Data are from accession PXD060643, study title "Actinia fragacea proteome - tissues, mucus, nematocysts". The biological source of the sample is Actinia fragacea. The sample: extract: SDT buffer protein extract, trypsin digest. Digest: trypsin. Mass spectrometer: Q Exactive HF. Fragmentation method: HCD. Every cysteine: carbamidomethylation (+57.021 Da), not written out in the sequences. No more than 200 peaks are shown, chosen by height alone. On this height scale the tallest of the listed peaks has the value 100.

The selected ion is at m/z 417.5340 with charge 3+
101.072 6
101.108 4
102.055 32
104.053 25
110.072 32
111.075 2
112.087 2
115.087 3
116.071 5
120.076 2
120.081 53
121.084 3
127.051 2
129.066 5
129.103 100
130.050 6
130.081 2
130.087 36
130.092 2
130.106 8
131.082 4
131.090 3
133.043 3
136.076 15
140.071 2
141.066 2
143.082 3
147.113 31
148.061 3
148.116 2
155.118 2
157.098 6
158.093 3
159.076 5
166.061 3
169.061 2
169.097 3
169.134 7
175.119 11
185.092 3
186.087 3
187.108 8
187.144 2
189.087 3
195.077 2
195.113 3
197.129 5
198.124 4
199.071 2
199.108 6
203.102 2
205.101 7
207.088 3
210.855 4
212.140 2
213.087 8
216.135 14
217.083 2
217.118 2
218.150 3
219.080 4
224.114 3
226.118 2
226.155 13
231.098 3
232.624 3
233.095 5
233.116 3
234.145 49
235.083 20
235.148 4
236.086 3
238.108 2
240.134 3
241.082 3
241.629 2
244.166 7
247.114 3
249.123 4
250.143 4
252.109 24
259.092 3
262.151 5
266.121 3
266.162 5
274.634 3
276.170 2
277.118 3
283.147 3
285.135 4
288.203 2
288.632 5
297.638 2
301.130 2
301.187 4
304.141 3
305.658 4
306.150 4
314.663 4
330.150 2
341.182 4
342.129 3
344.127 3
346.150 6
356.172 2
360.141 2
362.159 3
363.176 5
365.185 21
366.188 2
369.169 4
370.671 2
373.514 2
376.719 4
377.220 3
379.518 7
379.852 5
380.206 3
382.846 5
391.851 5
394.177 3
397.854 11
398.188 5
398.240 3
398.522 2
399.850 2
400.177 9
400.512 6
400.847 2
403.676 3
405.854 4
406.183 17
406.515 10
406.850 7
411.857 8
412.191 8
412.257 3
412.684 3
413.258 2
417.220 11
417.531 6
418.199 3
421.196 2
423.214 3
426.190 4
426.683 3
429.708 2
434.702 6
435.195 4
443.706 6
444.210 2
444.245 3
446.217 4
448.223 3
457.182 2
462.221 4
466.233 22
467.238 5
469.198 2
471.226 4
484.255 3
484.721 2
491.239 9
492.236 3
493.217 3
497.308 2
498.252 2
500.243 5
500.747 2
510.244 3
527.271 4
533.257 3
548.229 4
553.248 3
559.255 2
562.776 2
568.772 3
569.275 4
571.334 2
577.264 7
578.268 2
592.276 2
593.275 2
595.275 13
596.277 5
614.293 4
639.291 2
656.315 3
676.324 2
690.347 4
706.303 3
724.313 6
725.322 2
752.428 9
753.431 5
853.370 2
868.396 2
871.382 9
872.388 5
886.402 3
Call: NHKFEETMSK
Est. probability: 0.99
Mods: none | Monoisotopic mass: 1249.5761 Da | Precursor mass error: +3.2 ppm | Matched intensity: 58% | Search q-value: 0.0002 | Source protein: Golgi apparatus protein 1-like isoform X1 (LOC116292546, A0A6P8HIS0) | Protein positions: 317-326 | Observed mass: 1249.580 Da
Peak assignments:
101.11,imm(K)
102.06,imm(E)
104.05,imm(M)
110.07,imm(H)
111.08,imm(H) isotope
120.08,imm(F)
121.08,imm(F) isotope
129.10,y1-H2O
130.09,y1-NH3
147.11,y1
148.12,y1 isotope
203.10,internal-ET-CO
205.10,internal-TM-CO
213.09,internal-ET-H2O
216.14,y2-H2O
217.12,y2-NH3
219.08,internal-MS
224.11,a2
231.10,internal-ET
233.10,internal-TM
234.15,y2
235.08,b2-NH3
235.15,y2 isotope
236.09,b2-NH3 isotope
241.08,internal-EE-H2O
249.12,internal-FE-CO
252.11,b2
259.09,internal-EE
266.16,internal-HK
276.17,internal-KF
277.12,internal-FE
342.13,internal-EET-H2O
360.14,internal-EET
363.18,b3-NH3
365.19,y3
366.19,y3 isotope
379.52,y9^3
379.85,y9^3 isotope
380.21,b3
411.86,prec-NH3^3
412.19,prec-NH3^3 isotope
417.53,prec^3
434.70,b7-H2O^2
435.20,b7-NH3^2
443.71,b7^2
444.21,b7^2 isotope
448.22,y4-H2O
466.23,y4
467.24,y4 isotope
491.24,y8-H2O^2
500.24,y8^2
500.75,y8^2 isotope
510.24,b4-NH3
527.27,b4
568.77,y9^2
569.28,y9^2 isotope
577.26,y5-H2O
578.27,y5-H2O isotope
595.28,y5
596.28,y5 isotope
639.29,b5-NH3
656.32,b5
706.30,y6-H2O
724.31,y6
725.32,y6 isotope
853.37,y7-H2O
868.40,b7-H2O
871.38,y7
872.39,y7 isotope
886.40,b7